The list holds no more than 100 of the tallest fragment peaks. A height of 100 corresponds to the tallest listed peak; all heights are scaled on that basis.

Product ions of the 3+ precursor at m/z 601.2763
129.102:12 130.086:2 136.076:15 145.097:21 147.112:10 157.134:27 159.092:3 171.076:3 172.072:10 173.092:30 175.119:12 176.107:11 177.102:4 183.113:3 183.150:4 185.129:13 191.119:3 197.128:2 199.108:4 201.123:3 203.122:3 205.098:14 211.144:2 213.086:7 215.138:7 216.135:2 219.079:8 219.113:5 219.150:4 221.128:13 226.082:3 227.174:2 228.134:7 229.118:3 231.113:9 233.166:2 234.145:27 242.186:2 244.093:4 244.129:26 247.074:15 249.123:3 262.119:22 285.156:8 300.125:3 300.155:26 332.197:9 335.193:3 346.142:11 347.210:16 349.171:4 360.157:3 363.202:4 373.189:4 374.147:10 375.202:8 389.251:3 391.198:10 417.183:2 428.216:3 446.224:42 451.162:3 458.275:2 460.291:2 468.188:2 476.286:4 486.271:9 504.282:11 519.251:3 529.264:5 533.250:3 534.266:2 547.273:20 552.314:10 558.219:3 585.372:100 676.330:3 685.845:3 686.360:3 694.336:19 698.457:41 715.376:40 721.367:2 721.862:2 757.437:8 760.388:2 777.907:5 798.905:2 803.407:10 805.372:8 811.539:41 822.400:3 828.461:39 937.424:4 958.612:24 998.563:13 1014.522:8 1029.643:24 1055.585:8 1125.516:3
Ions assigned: [(147.112, "y1 +K"), (234.145, "y2 +S"), (349.171, "y3 +D"), (446.224, "y4 +P"), (547.273, "y5 +T"), (694.336, "y6 +F"), (822.400, "y7 +Q"), (937.424, "y8 +D"), (185.129, "b2 +AL"), (300.155, "b3 +D"), (129.102, "y1-H2O"), (130.086, "y1-NH3"), (216.135, "y2-H2O"), (428.216, "y4-H2O"), (529.264, "y5-H2O"), (676.330, "y6-H2O"), (805.372, "y7-NH3"), (157.134, "a2"), (346.142, "internal-DMV"), (360.157, "internal-LDM"), (451.162, "internal-FGMD")]
Suggested sequence: ALDMVFGMDQFTPDSK - very high
Mods: none | Elemental formula: C79H120N18O26S2 | Precursor mass error: +0.5 ppm | Cleavages seen: 10 of 15 | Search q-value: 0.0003 | From protein: Uncharacterized protein (NEMVEDRAFT_v1g216814, A7SSK6) | Location: 97-112 | Taxon: Nematostella vectensis | Neutral mass: 1800.807 Da | Order not shown by the fragments: A1-L2, M4-M8

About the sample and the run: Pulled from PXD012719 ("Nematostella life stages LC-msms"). The sample under study is from Nematostella vectensis. Protease used: trypsin. Which instrument? Q Exactive. Fragments with a clear isotope pattern were recalculated as singly charged ions.